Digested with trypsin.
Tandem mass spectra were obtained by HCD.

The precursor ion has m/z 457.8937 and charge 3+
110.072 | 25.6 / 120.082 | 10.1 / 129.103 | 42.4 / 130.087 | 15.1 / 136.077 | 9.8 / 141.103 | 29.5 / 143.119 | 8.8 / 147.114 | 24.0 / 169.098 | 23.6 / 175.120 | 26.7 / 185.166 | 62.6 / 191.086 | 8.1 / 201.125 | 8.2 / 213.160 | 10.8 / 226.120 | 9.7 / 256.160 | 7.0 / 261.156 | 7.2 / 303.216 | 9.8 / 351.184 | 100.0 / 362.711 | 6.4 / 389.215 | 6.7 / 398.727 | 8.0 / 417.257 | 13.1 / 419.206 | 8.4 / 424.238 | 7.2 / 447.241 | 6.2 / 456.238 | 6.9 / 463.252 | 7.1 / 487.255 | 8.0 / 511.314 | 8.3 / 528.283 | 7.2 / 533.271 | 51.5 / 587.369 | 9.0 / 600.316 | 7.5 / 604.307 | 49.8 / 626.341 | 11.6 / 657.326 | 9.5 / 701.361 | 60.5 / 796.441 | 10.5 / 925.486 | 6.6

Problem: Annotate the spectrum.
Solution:
ion	m/z
y1	175.12
y2	303.22
y4	511.31
y4++	256.16
y5	626.34
y7	796.44
y7++	398.73
y8	925.49
y8++	463.25
y11-NH3++	604.31
a2	191.09
imm(H)	110.07

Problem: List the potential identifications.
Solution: M(ox)AEVEGLDAHKR, very strong, 99%
Apparently also in the isolation window: VIPAGSAGGGK, 2+, precursor 457.26. Ions: y1 147.11, b2 213.16, y3 261.16, y5 389.22, y7 533.27, y9 701.36